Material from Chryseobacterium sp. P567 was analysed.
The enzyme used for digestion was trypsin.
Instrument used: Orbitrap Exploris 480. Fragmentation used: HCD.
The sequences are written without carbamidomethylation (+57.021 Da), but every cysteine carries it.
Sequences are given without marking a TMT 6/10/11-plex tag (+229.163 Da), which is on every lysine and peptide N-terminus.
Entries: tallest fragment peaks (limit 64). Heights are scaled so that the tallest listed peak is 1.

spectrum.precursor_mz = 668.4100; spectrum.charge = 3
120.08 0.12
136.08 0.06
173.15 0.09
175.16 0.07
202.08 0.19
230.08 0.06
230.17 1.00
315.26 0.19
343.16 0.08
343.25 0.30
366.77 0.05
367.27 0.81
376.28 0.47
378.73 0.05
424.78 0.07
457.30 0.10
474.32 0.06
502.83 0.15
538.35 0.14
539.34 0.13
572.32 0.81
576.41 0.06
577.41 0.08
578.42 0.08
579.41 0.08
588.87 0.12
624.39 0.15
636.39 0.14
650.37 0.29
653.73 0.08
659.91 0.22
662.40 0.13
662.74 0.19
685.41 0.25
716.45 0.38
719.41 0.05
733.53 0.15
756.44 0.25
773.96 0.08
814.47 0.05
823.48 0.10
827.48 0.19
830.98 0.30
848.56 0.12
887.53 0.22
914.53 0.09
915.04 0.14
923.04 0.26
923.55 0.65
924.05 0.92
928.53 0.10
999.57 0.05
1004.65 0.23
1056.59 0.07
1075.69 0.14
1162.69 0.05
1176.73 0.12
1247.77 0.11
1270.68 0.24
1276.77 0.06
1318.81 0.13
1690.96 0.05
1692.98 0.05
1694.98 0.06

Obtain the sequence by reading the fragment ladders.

The precursor ion (m/z 668.4100, charge 3+) has a neutral mass of 2002.208 Da.

Reading the y ions from the C-terminus, with water plus a proton (19.018) as the start:
y1 376.28: +357.26 = K(+229.16)
y2 733.53: +357.25 = K(+229.16)
y3 848.56: +115.03 = D
y(n) 1004.65: +156.09 = a gap consistent with R, or G + V
y(n) 1075.69: +71.04 = A
y(n) 1176.73: +101.04 = T
y(n) 1247.77: +71.04 = A
y(n) 1318.81: +71.04 = A
MH+ exceeds the last y ion by 684.41, corresponding to a stretch that the mass alone does not identify

b series (read from the N-terminus; start 1.007, a proton):
b1 343.25: +342.24 = L/I with the terminal +229.16
b2 457.30: +114.05 = N
b3 572.32: +115.02 = D
b4 685.41: +113.09 = L/I
b5 756.44: +71.03 = A
b6 827.48: +71.04 = A
b7 928.53: +101.05 = T
b8 999.57: +71.04 = A
b9 1056.59: +57.02 = G
b11 1270.68: +214.09 = a gap consistent with D + V
Going from the last b ion to the whole peptide (MH+ minus water): 714.52 = a gap consistent with K(+229.16) + K(+229.16)

Across the two ladders, b 1056.59 to the complement of y 848.56: 99.07 = V

The matched sequence, INDIAATAGVDKK, has a theoretical mass of 2002.203 Da. The steps do not tell L from I, so the letters chosen there are not shown by the ladders.

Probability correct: 99%
Peaks accounted for:
tag ion	230.17
b3	572.32
y2^2	367.27
y1	376.28
y10^2	716.45
y12^2	830.98
b1	343.25
b5	756.44
b4	685.41
b11	1270.68
y5	1004.65
y9^2	659.91
prec-NH3^3	662.74
a1	315.26
b6	827.48
y5^2	502.83
y8^2	624.39
y2	733.53
y6^2	538.35
y6	1075.69
prec-H2O^3	662.40
y9	1318.81
y3	848.56
y7	1176.73
y7^2	588.87
y8	1247.77
b7	928.53
b2	457.30
internal-NDI	343.16
y11^2	773.96
y3^2	424.78
b9	1056.59
y4^2	474.32
internal-ND	230.08
b12^2	814.47
b8	999.57